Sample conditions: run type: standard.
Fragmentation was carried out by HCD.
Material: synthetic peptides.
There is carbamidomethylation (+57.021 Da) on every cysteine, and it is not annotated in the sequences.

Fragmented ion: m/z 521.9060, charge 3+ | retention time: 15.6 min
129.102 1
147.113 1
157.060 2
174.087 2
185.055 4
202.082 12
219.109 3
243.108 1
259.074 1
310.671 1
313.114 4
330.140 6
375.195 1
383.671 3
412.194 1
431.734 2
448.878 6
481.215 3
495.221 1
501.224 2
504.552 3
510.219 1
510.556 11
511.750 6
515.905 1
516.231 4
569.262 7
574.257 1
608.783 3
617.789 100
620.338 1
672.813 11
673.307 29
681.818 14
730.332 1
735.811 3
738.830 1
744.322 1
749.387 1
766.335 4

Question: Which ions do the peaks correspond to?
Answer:
- 147.11: y1
- 620.34: y5
- 310.67: y5(2+)
- 375.20: y6(2+)
- 431.73: y7(2+)
- 511.75: y8(2+)
- 569.26: y9(2+)
- 617.79: y10(2+)
- 412.19: y10(3+)
- 681.82: y11(2+)
- 202.08: b2
- 330.14: b3
- 129.10: y1-H2O
- 608.78: y10-H2O(2+)
- 672.81: y11-H2O(2+)
- 673.31: y11-NH3(2+)
- 730.33: y12-NH3(2+)
- 185.06: b2-NH3
- 313.11: b3-NH3
- 174.09: a2
- 515.91: precursor-H2O(3+)
- 516.23: precursor-NH3(3+)
- 243.11: int(NQ)

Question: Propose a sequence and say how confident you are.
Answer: SNQPDCLETRSEK
Chance of being right: 99%